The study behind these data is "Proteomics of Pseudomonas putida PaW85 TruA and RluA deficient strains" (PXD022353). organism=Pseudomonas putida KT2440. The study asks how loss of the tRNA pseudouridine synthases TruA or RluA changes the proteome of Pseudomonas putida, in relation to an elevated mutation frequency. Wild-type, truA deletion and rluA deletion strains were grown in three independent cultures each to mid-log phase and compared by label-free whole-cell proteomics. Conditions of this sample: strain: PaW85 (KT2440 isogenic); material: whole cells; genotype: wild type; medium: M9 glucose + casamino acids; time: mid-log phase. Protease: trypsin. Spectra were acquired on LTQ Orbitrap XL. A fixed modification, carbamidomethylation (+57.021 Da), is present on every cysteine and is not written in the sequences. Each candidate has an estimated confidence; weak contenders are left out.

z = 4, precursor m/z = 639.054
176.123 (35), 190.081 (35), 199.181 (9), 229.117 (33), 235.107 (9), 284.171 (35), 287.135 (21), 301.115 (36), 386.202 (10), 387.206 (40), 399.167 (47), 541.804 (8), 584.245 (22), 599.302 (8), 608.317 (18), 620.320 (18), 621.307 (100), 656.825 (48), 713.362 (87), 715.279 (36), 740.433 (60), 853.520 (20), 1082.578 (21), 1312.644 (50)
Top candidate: DGQPWDANMILDDGGDLTELLHK (possible) / DGQPWDANMILDDGGDLTEILHK (possible)
Mass alone cannot separate the I and L versions.
Observed mass: 2552.187 Da
Fragment ions under the best match: 284.17 -> y2, 740.43 -> y6, 853.52 -> y7, 1082.58 -> y10, 541.80 -> y10++, 599.30 -> y11++, 1312.64 -> y12, 656.83 -> y12++, 713.36 -> y13++, 301.12 -> b3, 584.25 -> b5, 229.12 -> int. LD, 399.17 -> int. PWD